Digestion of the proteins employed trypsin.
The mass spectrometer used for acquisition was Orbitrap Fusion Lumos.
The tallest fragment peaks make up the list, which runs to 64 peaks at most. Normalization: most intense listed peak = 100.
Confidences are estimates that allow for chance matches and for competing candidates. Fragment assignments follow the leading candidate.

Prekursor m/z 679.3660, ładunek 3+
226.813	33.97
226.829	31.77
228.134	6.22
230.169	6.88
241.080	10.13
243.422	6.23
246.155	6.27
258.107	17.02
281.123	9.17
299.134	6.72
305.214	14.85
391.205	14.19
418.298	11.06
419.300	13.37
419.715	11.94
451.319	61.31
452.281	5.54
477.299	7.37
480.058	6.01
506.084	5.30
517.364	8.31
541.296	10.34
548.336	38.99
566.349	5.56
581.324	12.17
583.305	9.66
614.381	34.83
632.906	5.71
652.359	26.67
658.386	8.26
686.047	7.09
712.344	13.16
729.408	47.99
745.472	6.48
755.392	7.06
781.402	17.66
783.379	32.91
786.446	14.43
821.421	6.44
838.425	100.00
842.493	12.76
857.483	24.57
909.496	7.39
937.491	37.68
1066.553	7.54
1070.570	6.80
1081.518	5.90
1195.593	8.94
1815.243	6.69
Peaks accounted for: 451.319 [y1 +K[TMTpro]] | 614.381 [y2 +Y] | 729.408 [y3 +D] | 842.493 [y4 +I] | 452.281 [b1 +[TMTpro]-F] | 581.324 [b2 +T[Formyl]] | 652.359 [b3 +A] | 781.402 [b4 +E] | 838.425 [b5 +G] | 937.491 [b6 +V] | 541.296 [y6-H2O++] | 909.496 [a6] | 228.134 [int(VQ)] | 258.107 [int(QE)] | 305.214 [cleaved tag]
Matches: {"[TMTpro]-FT[Formyl]AEGVQEIDYK[TMTpro]": "90%"}
Formula: C80[13C]14H144N16[15N]4O29
Monoisotopic mass: 2035.0759 Da
Error: +0.1 ppm
Share of listed intensity explained: 50%
Bond coverage: 10 of 11
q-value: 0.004
Neutral mass: 2035.076 Da